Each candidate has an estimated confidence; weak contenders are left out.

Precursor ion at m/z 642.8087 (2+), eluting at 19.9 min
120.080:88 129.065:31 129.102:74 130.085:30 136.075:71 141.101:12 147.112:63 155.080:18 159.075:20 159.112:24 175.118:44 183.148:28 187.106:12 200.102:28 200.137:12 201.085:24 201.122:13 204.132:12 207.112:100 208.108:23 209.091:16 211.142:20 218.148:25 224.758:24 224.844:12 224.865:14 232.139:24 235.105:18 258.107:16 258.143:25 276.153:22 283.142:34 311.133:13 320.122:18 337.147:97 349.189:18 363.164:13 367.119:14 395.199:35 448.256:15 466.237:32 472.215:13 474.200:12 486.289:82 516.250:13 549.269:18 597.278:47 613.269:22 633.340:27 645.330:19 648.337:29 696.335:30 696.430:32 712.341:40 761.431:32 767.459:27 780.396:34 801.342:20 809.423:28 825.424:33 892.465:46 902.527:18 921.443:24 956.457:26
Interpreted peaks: b2 129.07, Imm-Y 136.08, y1 175.12, b3 200.10, y2 232.14, internal GAE 258.11, b4-18 311.13, y3 395.20, y4 466.24, y5 613.27, y6-64 648.34, y6 712.34, y7 825.42, y8-64 892.47, y8 956.46
What it could be:
#1 AGAEMLVM[Oxidation]AYGR, 60%
#2 AGAEM[Oxidation]LVMAYGR, 35%
Same sequence; the site is what is uncertain.

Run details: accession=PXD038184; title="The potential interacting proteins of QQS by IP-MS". Material from Arabidopsis thaliana was analysed. Conditions of this sample: material: anthers; time: flower stage 12-15; extract: immunoprecipitate. Proteins were digested with trypsin. MS/MS on LTQ, fragmentation by HCD.